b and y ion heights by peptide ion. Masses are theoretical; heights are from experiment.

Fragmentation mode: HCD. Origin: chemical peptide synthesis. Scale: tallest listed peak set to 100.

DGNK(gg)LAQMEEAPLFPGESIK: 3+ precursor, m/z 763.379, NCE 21
mz[147.113] = 2 y1; mz[287.099] = 1 b3; mz[315.676] = 2 y6^2+; mz[347.229] = 2 y3
mz[389.211] = 2 y7^2+; mz[421.212] = 2 b7^2+; mz[486.732] = 3 b8^2+; mz[494.279] = 71 y9^2+
mz[529.237] = 4 b4; mz[529.798] = 13 y10^2+; mz[551.253] = 7 b9^2+; mz[615.775] = 23 b10^2+
mz[630.346] = 34 y6; mz[642.321] = 14 b5; mz[651.293] = 30 b11^2+; mz[699.820] = 4 b12^2+
mz[713.358] = 11 b6; mz[724.361] = 3 y13^2+; mz[756.362] = 6 b13^2+; mz[777.414] = 20 y7
mz[788.390] = 3 y14^2+; mz[823.908] = 1 y15^2+; mz[829.896] = 5 b14^2+; mz[841.416] = 11 b7
mz[880.450] = 2 y16^2+; mz[890.498] = 7 y8; mz[971.454] = 2 b17^2+; mz[972.457] = 8 b8
mz[987.551] = 100 y9; mz[1058.588] = 13 y10; mz[1101.499] = 4 b9; mz[1187.631] = 9 y11
mz[1230.542] = 6 b10; mz[1301.579] = 25 b11; mz[1316.673] = 2 y12

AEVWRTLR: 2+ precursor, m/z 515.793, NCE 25
mz[175.119] = 47 y1; mz[201.087] = 31 b2; mz[288.203] = 3 y2; mz[300.155] = 9 b3
mz[366.219] = 2 y5^2+; mz[389.251] = 10 y3; mz[415.753] = 100 y6^2+; mz[480.275] = 2 y7^2+
mz[642.336] = 7 b5; mz[743.383] = 3 b6; mz[856.468] = 36 b7

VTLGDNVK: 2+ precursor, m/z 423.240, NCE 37
mz[147.113] = 29 y1; mz[201.123] = 40 b2; mz[246.181] = 29 y2; mz[323.182] = 2 y6^2+
mz[360.224] = 40 y3; mz[475.251] = 14 y4; mz[532.273] = 100 y5; mz[600.299] = 5 b6
mz[645.357] = 56 y6; mz[746.404] = 26 y7

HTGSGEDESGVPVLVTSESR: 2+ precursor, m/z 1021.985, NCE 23
mz[175.119] = 3 y1; mz[239.114] = 40 b2; mz[262.151] = 13 y2; mz[478.226] = 9 y4
mz[569.231] = 13 b6; mz[579.273] = 27 y5; mz[678.342] = 5 y6; mz[684.258] = 28 b7
mz[791.426] = 13 y7; mz[813.301] = 13 b8; mz[953.455] = 25 y19^2+; mz[987.547] = 100 y9
mz[1056.423] = 74 b11; mz[1143.637] = 5 y11; mz[1230.669] = 6 y12; mz[1252.544] = 6 b13
mz[1359.711] = 16 y13; mz[1365.628] = 4 b14; mz[1464.697] = 12 b15

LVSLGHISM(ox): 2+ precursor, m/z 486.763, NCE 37
mz[166.053] = 52 y1; mz[213.160] = 100 b2; mz[253.085] = 48 y2; mz[300.192] = 17 b3
mz[366.169] = 26 y3; mz[503.228] = 43 y4; mz[560.250] = 70 y5; mz[607.356] = 30 b6
mz[673.334] = 22 y6; mz[760.366] = 100 y7; mz[859.434] = 13 y8

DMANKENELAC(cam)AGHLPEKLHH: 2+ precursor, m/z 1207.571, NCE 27
mz[156.077] = 11 y1; mz[247.075] = 3 b2; mz[293.136] = 16 y2; mz[318.112] = 2 b3
mz[406.220] = 8 y3; mz[432.155] = 3 b4; mz[534.315] = 8 y4; mz[560.250] = 4 b5
mz[689.292] = 10 b6; mz[760.410] = 54 y6; mz[803.335] = 4 b7; mz[873.494] = 17 y7
mz[927.949] = 3 y16^2+; mz[932.378] = 8 b8; mz[991.997] = 9 y17^2+; mz[1004.964] = 2 b18^2+
mz[1010.553] = 5 y8; mz[1045.462] = 6 b9; mz[1049.018] = 7 y18^2+; mz[1061.506] = 9 b19^2+
mz[1067.574] = 12 y9; mz[1084.537] = 8 y19^2+; mz[1130.036] = 100 b20^2+; mz[1138.612] = 8 y10
mz[1150.057] = 36 y20^2+; mz[1298.642] = 7 y11; mz[1369.679] = 6 y12; mz[1541.647] = 2 b14
mz[1654.731] = 3 b15

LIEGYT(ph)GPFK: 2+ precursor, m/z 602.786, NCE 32
mz[147.113] = 31 y1; mz[227.175] = 100 b2; mz[294.181] = 7 y2; mz[356.218] = 7 b3
mz[391.234] = 27 y3; mz[413.239] = 6 b4; mz[448.255] = 78 y4; mz[849.354] = 56 y7
mz[978.397] = 64 y8; mz[1091.481] = 16 y9